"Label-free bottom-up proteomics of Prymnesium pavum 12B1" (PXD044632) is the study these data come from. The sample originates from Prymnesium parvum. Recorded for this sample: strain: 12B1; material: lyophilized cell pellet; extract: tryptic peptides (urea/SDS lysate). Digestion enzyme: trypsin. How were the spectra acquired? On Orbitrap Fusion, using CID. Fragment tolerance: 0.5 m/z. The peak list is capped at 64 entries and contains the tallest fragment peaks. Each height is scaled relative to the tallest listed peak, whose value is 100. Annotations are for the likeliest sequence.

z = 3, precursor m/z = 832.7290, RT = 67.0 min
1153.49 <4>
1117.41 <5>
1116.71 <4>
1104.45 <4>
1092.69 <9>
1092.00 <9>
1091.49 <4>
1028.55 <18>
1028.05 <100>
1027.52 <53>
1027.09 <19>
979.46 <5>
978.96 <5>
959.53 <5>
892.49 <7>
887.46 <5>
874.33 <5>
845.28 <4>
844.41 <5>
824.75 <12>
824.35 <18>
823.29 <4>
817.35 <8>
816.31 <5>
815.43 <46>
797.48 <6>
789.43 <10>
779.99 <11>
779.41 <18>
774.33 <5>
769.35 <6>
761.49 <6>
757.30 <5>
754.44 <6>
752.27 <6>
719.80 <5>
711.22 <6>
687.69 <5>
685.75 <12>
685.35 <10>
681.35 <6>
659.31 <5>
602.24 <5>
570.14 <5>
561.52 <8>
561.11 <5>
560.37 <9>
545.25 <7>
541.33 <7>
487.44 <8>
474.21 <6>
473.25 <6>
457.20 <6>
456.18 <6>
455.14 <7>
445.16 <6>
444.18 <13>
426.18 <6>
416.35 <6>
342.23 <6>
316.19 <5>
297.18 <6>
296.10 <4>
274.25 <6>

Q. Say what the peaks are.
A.
* 274.25 = y2
* 297.18 = b4-H2O
* 444.18 = b5
* 487.44 = y5
* 541.33 = b6
* 685.35 = y20+++
* 844.41 = y8
* 959.53 = y9
* 1027.09 = y20++
* 1092.00 = y21++

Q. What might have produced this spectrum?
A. AGGEEPPLAQGDEKGTDEIDAAAVR, firm, 99%

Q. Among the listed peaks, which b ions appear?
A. b5 and b6.

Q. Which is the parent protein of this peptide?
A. PDZ domain-containing protein (AB1Y20_016036, A0AB34K2R7), residues 483 to 507.